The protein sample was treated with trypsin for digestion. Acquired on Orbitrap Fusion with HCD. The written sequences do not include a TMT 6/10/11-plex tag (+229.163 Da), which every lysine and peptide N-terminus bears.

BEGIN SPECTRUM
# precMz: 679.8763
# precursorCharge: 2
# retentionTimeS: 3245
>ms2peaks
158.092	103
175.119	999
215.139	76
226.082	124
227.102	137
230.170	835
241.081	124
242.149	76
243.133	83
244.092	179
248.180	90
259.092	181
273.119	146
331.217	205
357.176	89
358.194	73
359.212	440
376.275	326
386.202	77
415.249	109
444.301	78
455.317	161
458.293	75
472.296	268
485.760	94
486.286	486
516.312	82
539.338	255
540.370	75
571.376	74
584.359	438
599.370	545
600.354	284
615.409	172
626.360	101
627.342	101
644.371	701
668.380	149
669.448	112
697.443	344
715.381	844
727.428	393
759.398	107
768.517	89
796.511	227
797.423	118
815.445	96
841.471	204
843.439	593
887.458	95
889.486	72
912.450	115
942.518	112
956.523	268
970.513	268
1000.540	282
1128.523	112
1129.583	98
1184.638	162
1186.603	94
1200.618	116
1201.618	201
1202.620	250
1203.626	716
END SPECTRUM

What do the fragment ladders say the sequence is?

The neutral mass of the precursor (m/z 679.8763, 2+) is 1357.738 Da.

With water plus a proton (19.018) as the starting point, the y ladder from the C-terminus reads:
y1 175.119: +156.101 = R
y? 516.312: +341.193 = a gap, left open
y? 644.371: +128.059 = Q
y? 759.398: +115.027 = D
y? 887.458: +128.060 = Q
y? 1000.540: +113.082 = L/I
From the last y ion to the intact peptide (MH+): 358.21 = E with the terminal +229.16

b ladder (N-terminus first), start = proton (1.007):
b1 359.212: +358.205 = E with the terminal +229.16
b2 472.296: +113.084 = L/I
b3 600.354: +128.058 = Q
b4 715.381: +115.027 = D
b5 843.439: +128.058 = Q
b6 956.523: +113.084 = L/I
b8 1184.638: +228.115 = possibly D + L/I, or E + V
From the last b ion to the whole peptide (MH+, less water): 156.10 = R

Reading, N- to C-terminus: ELQDQL(228.115 Da)R (unresolved stretches are given as masses). Read L as L or I.

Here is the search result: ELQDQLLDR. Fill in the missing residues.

- LD: calculated 228.111, observed 228.115
The whole peptide comes to 1357.740 Da, against 1357.738 measured.

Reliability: 99%
Identified fragments: [(175.119, "y1"), (715.381, "b4"), (230.170, "tag ion"), (644.371, "y5"), (843.439, "b5"), (359.212, "b1"), (600.354, "b3"), (1000.540, "y8"), (472.296, "b2"), (956.523, "b6"), (331.217, "a1"), (244.092, "internal QD"), (1184.638, "b8"), (273.119, "y2-NH3"), (759.398, "y6"), (158.092, "y1-NH3"), (626.360, "y5-H2O"), (627.342, "y5-NH3"), (815.445, "a5"), (887.458, "y7"), (357.176, "internal LQD"), (516.312, "y4"), (444.301, "a2"), (386.202, "y3-NH3"), (242.149, "internal LQ")]